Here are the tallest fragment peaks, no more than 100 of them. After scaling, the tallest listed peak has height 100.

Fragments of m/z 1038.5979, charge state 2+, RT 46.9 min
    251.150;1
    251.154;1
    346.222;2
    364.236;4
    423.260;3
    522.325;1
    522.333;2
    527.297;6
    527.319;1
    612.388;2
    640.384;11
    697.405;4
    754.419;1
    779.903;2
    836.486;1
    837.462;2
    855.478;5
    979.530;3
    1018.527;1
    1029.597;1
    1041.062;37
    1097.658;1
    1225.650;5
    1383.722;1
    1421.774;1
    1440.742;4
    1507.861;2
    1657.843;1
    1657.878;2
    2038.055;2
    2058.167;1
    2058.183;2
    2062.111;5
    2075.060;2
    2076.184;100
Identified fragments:
2076.184: prec
979.530: y9
1097.658: b10
527.319: b5
1421.774: y13
1029.597: prec-18^2
Putative peptide: IKDVAKDITIPLIYGGMTK
Certainty: low, 60%
Also possible: something unlisted (low, 40%)
Precursor neutral mass: 2075.181 Da

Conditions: The sample material stems from Chryseobacterium nematophagum. The study asks how Rhs toxin complexes (RtnA, RtnB, RtnC) of Chryseobacterium nematophagum are secreted and whether secretion depends on the type IX secretion system. Culture supernatant proteins (secretomes) from wild type and a T9SS mutant were compared by label-free proteomics, three replicates each. Conditions of this sample: material: culture supernatant (secreted proteins); genotype: wild type; time: overnight culture; extract: TCA precipitation. Enzyme: trypsin. Acquired on timsTOF HT.